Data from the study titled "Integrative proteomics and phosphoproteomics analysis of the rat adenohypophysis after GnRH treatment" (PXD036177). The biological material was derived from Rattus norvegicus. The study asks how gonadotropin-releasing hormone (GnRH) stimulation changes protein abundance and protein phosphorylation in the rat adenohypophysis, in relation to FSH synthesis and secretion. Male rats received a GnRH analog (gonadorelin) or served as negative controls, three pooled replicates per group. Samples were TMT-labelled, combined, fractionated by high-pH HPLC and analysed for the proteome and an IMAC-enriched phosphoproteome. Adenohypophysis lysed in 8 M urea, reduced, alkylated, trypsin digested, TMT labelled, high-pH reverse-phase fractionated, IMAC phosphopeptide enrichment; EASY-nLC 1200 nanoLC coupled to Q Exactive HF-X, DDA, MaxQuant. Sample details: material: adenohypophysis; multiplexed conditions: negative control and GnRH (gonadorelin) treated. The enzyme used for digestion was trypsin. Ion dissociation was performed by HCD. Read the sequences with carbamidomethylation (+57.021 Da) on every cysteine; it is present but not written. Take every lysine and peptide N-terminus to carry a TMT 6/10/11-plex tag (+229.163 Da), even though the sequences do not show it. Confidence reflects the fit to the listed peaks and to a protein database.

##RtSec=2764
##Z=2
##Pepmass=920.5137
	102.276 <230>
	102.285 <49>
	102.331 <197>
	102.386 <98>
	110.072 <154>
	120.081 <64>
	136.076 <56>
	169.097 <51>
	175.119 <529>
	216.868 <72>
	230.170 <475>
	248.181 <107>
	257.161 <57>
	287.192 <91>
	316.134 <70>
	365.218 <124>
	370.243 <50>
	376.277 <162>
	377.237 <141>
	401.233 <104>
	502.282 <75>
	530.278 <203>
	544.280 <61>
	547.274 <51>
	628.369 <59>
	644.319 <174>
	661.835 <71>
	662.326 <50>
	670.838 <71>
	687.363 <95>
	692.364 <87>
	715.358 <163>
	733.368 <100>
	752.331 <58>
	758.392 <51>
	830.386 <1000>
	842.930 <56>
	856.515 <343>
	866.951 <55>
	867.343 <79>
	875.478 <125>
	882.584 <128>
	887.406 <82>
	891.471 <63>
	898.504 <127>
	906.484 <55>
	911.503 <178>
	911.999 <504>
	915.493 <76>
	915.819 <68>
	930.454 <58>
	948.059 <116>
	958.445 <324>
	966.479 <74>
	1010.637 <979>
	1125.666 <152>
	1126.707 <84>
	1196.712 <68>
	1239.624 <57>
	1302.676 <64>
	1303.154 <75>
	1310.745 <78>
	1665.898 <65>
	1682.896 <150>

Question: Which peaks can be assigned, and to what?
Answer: y1 at 175.119 | y8 at 882.584 | y10 at 1010.637 | y11 at 1125.666 | y12 at 1196.712 | y13 at 1310.745 | b1 at 287.192 | b2 at 401.233 | b3 at 530.278 | b4 at 644.319 | b5 at 715.358 | b6 at 830.386 | b7 at 887.406 | b8 at 958.445 | b11 at 1239.624 | b15 at 1665.898 | y2-NH3 at 257.161 | y3-NH3 at 370.243 | a3 at 502.282 | a5 at 687.363 | a8 at 930.454 | prec-H2O(2+) at 911.503 | prec-NH3(2+) at 911.999 | int(AP) at 169.097 | cleaved tag at 230.170

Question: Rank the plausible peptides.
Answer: GNENAN(deam)GAPAITLLVR
Probability: 0.99

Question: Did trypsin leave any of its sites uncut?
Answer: Zero missed sites.

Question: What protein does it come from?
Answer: FACT complex subunit (Supt16h, D4A4J0), residues 93 to 108.

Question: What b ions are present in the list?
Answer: b1, b2, b3, b4, b5, b6, b7, b8, b11 and b15.